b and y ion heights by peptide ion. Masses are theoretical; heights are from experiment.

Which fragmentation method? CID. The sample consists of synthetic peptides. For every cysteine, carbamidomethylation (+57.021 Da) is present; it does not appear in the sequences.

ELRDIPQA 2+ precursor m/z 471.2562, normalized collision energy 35
> 218.114;2 (y2)
> 243.134;1 (b2)
> 314.177;1 (b5^2)
> 315.166;41 (y3)
> 362.703;10 (b6^2)
> 399.235;1 (b3)
> 406.735;2 (y7^2)
> 426.732;100 (b7^2)
> 428.250;2 (y4)
> 627.346;38 (b5)
> 699.378;1 (y6)
> 724.399;6 (b6)
> 852.457;1 (b7)

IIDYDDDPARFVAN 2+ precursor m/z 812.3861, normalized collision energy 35
> 303.166;2 (y3)
> 342.202;8 (b3)
> 450.235;8 (y4)
> 505.266;5 (b4)
> 587.772;14 (b10^2)
> 606.336;11 (y5)
> 620.293;10 (b5)
> 641.789;2 (y11^2)
> 661.307;89 (b11^2)
> 677.373;3 (y6)
> 699.302;7 (y12^2)
> 710.841;100 (b12^2)
> 735.320;11 (b6)
> 746.359;69 (b13^2)
> 755.844;8 (y13^2)
> 774.426;40 (y7)
> 850.346;34 (b7)
> 889.453;11 (y8)
> 1004.480;11 (y9)
> 1018.436;9 (b9)
> 1119.506;15 (y10)
> 1174.537;42 (b10)
> 1282.570;8 (y11)
> 1321.606;25 (b11)
> 1397.597;21 (y12)
> 1420.674;71 (b12)
> 1491.711;8 (b13)

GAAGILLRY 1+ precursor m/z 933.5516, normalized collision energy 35
> 338.182;6 (y2)
> 370.208;24 (b5)
> 451.266;6 (y3)
> 483.293;38 (b6)
> 564.350;7 (y4)
> 596.377;18 (b7)
> 677.434;4 (y5)
> 734.456;13 (y6)
> 752.478;100 (b8)
> 805.493;9 (y7)
> 876.530;3 (y8)

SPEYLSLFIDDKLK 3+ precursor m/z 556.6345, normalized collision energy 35
> 185.092;21 (b2)
> 252.163;3 (y4^2)
> 309.676;6 (y5^2)
> 314.135;12 (b3)
> 366.219;18 (y6^2)
> 388.292;12 (y3)
> 439.753;42 (y7^2)
> 477.198;12 (b4)
> 496.295;18 (y8^2)
> 503.319;18 (y4)
> 539.811;61 (y9^2)
> 590.282;9 (b5)
> 596.353;67 (y10^2)
> 618.346;52 (y5)
> 677.314;6 (b6)
> 677.884;76 (y11^2)
> 704.853;6 (b12^2)
> 731.430;42 (y6)
> 742.406;100 (y12^2)
> 790.398;18 (b7)
> 790.932;36 (y13^2)
> 878.498;21 (y7)
> 937.467;15 (b8)
> 1078.614;6 (y9)

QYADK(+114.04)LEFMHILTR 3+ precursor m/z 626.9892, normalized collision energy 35
> 276.167;9 (y2)
> 292.129;3 (b2)
> 320.200;34 (y5^2)
> 363.166;2 (b3)
> 385.721;12 (y6^2)
> 389.251;40 (y3)
> 417.211;2 (b6^2)
> 459.255;98 (y7^2)
> 478.193;4 (b4)
> 481.733;2 (b7^2)
> 502.335;41 (y4)
> 523.776;93 (y8^2)
> 555.267;3 (b8^2)
> 580.318;81 (y9^2)
> 620.787;3 (b9^2)
> 639.394;42 (y5)
> 689.316;3 (b10^2)
> 701.387;100 (y10^2)
> 720.331;3 (b5)
> 745.858;2 (b11^2)
> 758.901;58 (y11^2)
> 770.434;14 (y6)
> 794.419;58 (y12^2)
> 802.401;6 (b12^2)
> 833.415;4 (b6)
> 852.924;1 (b13^2)
> 875.951;13 (y13^2)
> 917.503;11 (y7)
> 962.458;1 (b7)
> 1046.545;2 (y8)
> 1159.629;1 (y9)

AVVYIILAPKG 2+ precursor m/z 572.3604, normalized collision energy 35
> 171.113;3 (b2)
> 204.134;7 (y2)
> 270.181;7 (b3)
> 301.187;40 (y3)
> 372.224;100 (y4)
> 433.245;6 (b4)
> 485.308;18 (y5)
> 487.308;18 (y9^2)
> 534.844;4 (b10^2)
> 536.842;2 (y10^2)
> 546.329;18 (b5)
> 598.392;17 (y6)
> 659.413;26 (b6)
> 711.476;13 (y7)
> 772.497;96 (b7)
> 843.534;55 (b8)
> 874.540;26 (y8)
> 940.587;2 (b9)
> 973.608;24 (y9)

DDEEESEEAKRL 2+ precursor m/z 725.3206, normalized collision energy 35
> 231.061;7 (b2)
> 288.203;13 (y2)
> 360.104;12 (b3)
> 416.298;16 (y3)
> 481.251;8 (y8^2)
> 487.335;34 (y4)
> 489.146;13 (b4)
> 545.772;30 (y9^2)
> 610.294;100 (y10^2)
> 616.378;30 (y5)
> 618.189;9 (b5)
> 659.773;27 (b11^2)
> 667.807;85 (y11^2)
> 705.221;3 (b6)
> 745.420;21 (y6)
> 832.452;77 (y7)
> 834.264;5 (b7)
> 961.495;44 (y8)
> 963.306;8 (b8)
> 1034.343;5 (b9)
> 1090.537;16 (y9)
> 1162.438;1 (b10)
> 1219.580;3 (y10)

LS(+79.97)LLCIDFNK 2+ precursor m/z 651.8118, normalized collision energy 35
> 261.156;8 (y2)
> 281.090;6 (b2)
> 394.174;8 (b3)
> 398.687;1 (y6^2)
> 408.224;36 (y3)
> 455.229;2 (y7^2)
> 507.258;21 (b4)
> 511.771;4 (y8^2)
> 523.251;84 (y4)
> 595.270;14 (y9^2)
> 636.335;41 (y5)
> 667.288;3 (b5)
> 780.373;4 (b6)
> 796.366;100 (y6)
> 895.399;13 (b7)
> 909.450;35 (y7)
> 1022.534;18 (y8)
> 1042.468;2 (b8)
> 1156.511;2 (b9)
> 1189.532;3 (y9)

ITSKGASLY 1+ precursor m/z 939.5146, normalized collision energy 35
> 430.266;5 (b4)
> 487.287;4 (b5)
> 558.325;24 (b6)
> 638.351;18 (y6)
> 645.357;25 (b7)
> 725.383;26 (y7)
> 758.441;100 (b8)
> 826.430;4 (y8)

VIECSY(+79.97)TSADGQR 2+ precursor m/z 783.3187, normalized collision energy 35
> 303.178;2 (y2)
> 342.202;10 (b3)
> 360.199;38 (y3)
> 475.226;46 (y4)
> 489.190;2 (y8^2)
> 502.233;9 (b4)
> 532.706;8 (y9^2)
> 546.263;24 (y5)
> 589.265;4 (b5)
> 612.721;40 (y10^2)
> 633.295;41 (y6)
> 677.242;90 (y11^2)
> 734.343;100 (y7)
> 832.295;22 (b6)
> 933.342;15 (b7)
> 977.372;30 (y8)
> 1020.374;6 (b8)
> 1064.404;49 (y9)
> 1091.411;14 (b9)
> 1206.438;27 (b10)
> 1224.435;33 (y10)
> 1263.460;7 (b11)
> 1353.478;17 (y11)
> 1391.518;10 (b12)

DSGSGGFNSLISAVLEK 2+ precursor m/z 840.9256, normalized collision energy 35
> 276.155;6 (y2)
> 347.120;15 (b4)
> 389.239;39 (y3)
> 404.141;4 (b5)
> 461.163;6 (b6)
> 480.292;3 (y9^2)
> 488.308;56 (y4)
> 537.314;1 (y10^2)
> 559.345;21 (y5)
> 608.231;14 (b7)
> 610.848;3 (y11^2)
> 639.359;4 (y12^2)
> 646.377;100 (y6)
> 667.869;8 (y13^2)
> 711.385;23 (y14^2)
> 722.274;30 (b8)
> 739.896;20 (y15^2)
> 759.461;52 (y7)
> 783.412;9 (y16^2)
> 809.306;25 (b9)
> 872.545;24 (y8)
> 922.390;13 (b10)
> 959.577;72 (y9)
> 1035.474;29 (b11)
> 1073.620;51 (y10)
> 1122.506;10 (b12)
> 1193.543;19 (b13)
> 1220.688;22 (y11)
> 1277.710;21 (y12)
> 1292.612;23 (b14)
> 1334.731;41 (y13)
> 1405.696;9 (b15)
> 1421.763;4 (y14)
> 1478.785;4 (y15)
> 1534.738;13 (b16)

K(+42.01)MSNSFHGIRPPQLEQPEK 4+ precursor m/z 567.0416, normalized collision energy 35
> 302.153;4 (b2)
> 373.208;2 (y3)
> 389.185;1 (b3)
> 436.230;1 (y7^2)
> 437.697;3 (b7^2)
> 466.208;1 (b8^2)
> 484.756;2 (y8^2)
> 501.267;2 (y4)
> 503.228;1 (b4)
> 510.279;19 (y13^3)
> 533.282;1 (y9^2)
> 545.952;4 (b14^3)
> 559.302;1 (y14^3)
> 588.966;6 (b15^3)
> 590.260;2 (b5)
> 611.333;2 (y10^2)
> 626.327;5 (y16^3)
> 630.309;1 (y5)
> 631.653;6 (b16^3)
> 649.327;10 (b11^2)
> 655.338;100 (y17^3)
> 664.004;1 (b17^3)
> 667.875;5 (y11^2)
> 696.386;24 (y12^2)
> 697.854;3 (b12^2)
> 699.018;9 (y18^3)
> 707.018;2 (b18^3)
> 737.329;1 (b6)
> 743.393;2 (y6)
> 764.915;17 (y13^2)
> 818.425;1 (b14^2)
> 838.449;1 (y14^2)
> 882.946;2 (b15^2)
> 946.975;7 (b16^2)

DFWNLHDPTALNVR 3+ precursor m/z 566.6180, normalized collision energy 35
> 175.119;2 (y1)
> 251.161;1 (y4^2)
> 263.103;11 (b2)
> 385.730;9 (y7^2)
> 388.230;8 (y3)
> 443.243;2 (y8^2)
> 449.182;5 (b3)
> 464.701;2 (b7^2)
> 501.314;13 (y4)
> 511.773;7 (y9^2)
> 513.227;2 (b8^2)
> 572.352;8 (y5)
> 599.270;11 (b10^2)
> 625.336;22 (y11^2)
> 655.812;6 (b11^2)
> 673.399;2 (y6)
> 676.309;2 (b5)
> 718.376;100 (y12^2)
> 770.452;4 (y7)
> 813.368;2 (b6)
> 885.479;2 (y8)
> 928.395;5 (b7)

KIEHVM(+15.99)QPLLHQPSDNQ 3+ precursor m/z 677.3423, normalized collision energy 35
> 261.119;2 (y2)
> 376.146;2 (y3)
> 377.699;1 (b6^2)
> 441.729;8 (b7^2)
> 490.255;3 (b8^2)
> 508.288;3 (b4)
> 526.262;2 (y9^2)
> 546.797;10 (b9^2)
> 560.231;7 (y5)
> 574.788;3 (y10^2)
> 603.339;9 (b10^2)
> 607.356;5 (b5)
> 638.818;2 (y11^2)
> 688.290;1 (y6)
> 712.335;2 (y12^2)
> 735.898;27 (b12^2)
> 754.392;3 (b6)
> 761.870;2 (y13^2)
> 784.424;4 (b13^2)
> 825.349;4 (y7)
> 827.940;6 (b14^2)
> 830.399;2 (y14^2)
> 882.450;4 (b7)
> 885.454;33 (b15^2)
> 894.920;3 (y15^2)
> 938.433;3 (y8)
> 942.475;100 (b16^2)
> 951.462;16 (y16^2)
> 1148.569;2 (y10)